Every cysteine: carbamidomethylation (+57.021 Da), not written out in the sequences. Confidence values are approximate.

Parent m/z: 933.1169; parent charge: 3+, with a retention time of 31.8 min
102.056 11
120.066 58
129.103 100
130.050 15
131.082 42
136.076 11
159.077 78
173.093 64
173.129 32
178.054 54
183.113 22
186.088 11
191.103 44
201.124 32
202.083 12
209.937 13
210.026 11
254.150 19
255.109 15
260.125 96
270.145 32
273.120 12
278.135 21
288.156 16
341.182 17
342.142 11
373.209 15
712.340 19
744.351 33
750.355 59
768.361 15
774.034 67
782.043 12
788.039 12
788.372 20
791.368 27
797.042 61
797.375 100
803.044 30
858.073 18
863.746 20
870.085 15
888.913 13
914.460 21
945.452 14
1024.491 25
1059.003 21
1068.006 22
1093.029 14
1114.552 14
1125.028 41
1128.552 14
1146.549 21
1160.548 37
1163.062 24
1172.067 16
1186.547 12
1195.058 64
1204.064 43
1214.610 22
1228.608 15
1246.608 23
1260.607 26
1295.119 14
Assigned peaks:
ion	m/z
y3-H2O	260.125
b23-H2O^2+	1195.058
y2-H2O	173.093
y1	120.066
y2	191.103
b23^2+	1204.064
b21^2+	1125.028
b22^2+	1160.548
internal SLS-H2O	270.145
b24^2+	1260.607
b19^2+	1024.491
b20^2+	1068.006
b2-NH3	183.113
y3	278.135
b20-H2O^2+	1059.003
b3-NH3	254.150
internal SLS	288.156
y4-H2O	373.209
internal ASN-H2O	255.109
b25-H2O^2+	1295.119
b17^2+	945.452
b16^2+	888.913
internal ASN	273.120
y1-H2O	102.056
Hits:
1. KAAESERM[Oxidation]EASDRIGELSASNASLSAT | 90%
Modifications: oxidation on M8; Calculated mass: 2796.3196 Da; Explained intensity: 39%; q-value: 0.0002; Order not shown by the fragments: K1-E16, S18-A19

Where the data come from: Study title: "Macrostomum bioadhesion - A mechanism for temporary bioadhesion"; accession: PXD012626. The sample is from Macrostomum lignano. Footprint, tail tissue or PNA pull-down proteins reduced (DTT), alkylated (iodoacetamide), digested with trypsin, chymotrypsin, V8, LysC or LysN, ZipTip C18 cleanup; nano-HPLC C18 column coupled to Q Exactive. The sample: strain: DV1; material: tail tissue; extract: deglycosylated. Digestion protease: Lys-N. Instrument used: Q Exactive. Fragmentation used: HCD.